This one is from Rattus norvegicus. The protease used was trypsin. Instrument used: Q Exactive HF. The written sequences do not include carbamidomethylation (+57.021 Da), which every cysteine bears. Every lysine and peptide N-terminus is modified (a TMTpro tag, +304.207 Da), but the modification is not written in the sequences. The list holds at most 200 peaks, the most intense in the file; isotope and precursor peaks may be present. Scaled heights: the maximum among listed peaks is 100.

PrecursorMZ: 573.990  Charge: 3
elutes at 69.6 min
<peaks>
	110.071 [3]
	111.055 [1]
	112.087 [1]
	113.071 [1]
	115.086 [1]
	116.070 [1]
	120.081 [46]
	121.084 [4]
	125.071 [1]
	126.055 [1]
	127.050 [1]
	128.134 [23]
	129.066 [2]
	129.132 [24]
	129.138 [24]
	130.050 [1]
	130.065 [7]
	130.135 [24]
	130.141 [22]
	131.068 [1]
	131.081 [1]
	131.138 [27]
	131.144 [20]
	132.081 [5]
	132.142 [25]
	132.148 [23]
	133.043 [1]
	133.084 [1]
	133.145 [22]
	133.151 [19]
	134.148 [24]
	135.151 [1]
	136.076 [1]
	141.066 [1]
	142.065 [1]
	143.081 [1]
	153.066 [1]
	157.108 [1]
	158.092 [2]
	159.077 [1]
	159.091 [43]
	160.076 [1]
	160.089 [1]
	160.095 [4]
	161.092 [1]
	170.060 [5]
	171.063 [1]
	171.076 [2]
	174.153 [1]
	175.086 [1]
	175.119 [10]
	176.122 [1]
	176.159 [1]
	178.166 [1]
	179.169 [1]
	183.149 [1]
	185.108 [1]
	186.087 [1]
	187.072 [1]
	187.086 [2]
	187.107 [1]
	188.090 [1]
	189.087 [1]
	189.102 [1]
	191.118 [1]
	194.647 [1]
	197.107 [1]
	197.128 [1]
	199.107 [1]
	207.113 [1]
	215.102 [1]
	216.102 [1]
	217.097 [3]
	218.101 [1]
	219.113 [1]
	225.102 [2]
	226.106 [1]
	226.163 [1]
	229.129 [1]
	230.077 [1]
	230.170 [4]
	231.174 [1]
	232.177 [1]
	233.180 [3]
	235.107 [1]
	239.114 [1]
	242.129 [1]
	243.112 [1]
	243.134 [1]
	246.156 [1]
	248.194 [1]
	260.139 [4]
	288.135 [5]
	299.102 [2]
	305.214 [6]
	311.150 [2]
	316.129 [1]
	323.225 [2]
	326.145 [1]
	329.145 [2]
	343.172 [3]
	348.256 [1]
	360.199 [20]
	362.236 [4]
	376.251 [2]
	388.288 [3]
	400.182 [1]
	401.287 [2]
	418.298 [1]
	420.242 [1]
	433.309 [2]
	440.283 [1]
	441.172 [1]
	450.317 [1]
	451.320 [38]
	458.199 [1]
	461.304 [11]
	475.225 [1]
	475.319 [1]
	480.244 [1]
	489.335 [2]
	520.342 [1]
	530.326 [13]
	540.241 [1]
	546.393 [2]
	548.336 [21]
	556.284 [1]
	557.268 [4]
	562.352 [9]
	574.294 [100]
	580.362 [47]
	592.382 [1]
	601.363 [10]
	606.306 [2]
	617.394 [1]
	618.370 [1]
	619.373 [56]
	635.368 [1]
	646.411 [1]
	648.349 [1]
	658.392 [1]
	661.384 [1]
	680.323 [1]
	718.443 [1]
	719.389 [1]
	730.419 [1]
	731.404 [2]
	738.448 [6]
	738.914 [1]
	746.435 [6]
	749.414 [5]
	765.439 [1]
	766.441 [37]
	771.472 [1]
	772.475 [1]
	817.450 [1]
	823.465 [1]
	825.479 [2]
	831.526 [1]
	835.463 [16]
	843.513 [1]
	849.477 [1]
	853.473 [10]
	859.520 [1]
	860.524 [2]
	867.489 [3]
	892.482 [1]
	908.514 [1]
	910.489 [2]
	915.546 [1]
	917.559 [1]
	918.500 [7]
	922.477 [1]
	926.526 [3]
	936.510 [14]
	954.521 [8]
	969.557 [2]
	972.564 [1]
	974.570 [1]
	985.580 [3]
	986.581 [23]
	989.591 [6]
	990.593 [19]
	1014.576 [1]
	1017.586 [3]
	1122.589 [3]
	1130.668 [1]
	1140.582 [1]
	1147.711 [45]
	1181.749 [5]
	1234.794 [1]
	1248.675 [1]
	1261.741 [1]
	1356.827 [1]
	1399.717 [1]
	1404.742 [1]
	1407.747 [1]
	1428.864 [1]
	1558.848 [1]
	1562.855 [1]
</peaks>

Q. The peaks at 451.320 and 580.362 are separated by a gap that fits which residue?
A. The residue mass of glutamate (E) is 129.043, which matches the gap of 129.042.

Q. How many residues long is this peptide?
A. Residues: 10.

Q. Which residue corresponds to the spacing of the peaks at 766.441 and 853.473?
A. The spacing of 87.032 matches serine (S), whose residue mass is 87.032.

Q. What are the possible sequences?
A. GVSAFSTWEK (99%)

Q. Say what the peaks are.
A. 120.081 F immonium; 121.084 F immonium 13C; 128.134 tag reporter; 129.132 tag reporter; 129.138 tag reporter; 130.135 tag reporter; 130.141 tag reporter; 131.081 SA-CO internal; 131.138 tag reporter; 131.144 tag reporter; 132.142 tag reporter; 132.148 tag reporter; 133.145 tag reporter; 133.151 tag reporter; 134.148 tag reporter; 135.151 tag reporter; 141.066 SA-H2O internal; 159.077 SA internal; 159.091 W immonium; 160.095 W immonium 13C; 161.092 ST-CO internal; 171.076 ST-H2O internal; 187.107 VS internal; 189.087 ST internal; 191.118 AF-CO internal; 207.113 FS-CO internal; 217.097 FS-H2O internal; 218.101 FS-H2O internal 13C; 219.113 AF internal; 226.163 y1++; 235.107 FS internal; 260.139 TW-CO internal; 288.135 TW internal; 305.214 intact tag; 316.129 WE internal; 362.236 b1; 433.309 a2; 451.320 y1; 461.304 b2; 520.342 a3; 530.326 b3-H2O; 548.336 b3; 562.352 y2-H2O; 580.362 y2; 601.363 b4-H2O; 619.373 b4; 738.448 a5; 749.414 y3-NH3; 766.441 b5; 825.479 a6; 835.463 b6-H2O; 849.477 y4-H2O; 853.473 b6; 867.489 y4; 926.526 a7; 936.510 b7-H2O; 954.521 b7; 1122.589 b8-H2O

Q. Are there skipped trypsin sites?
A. The peptide contains none.

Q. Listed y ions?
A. y1, y2 and y4.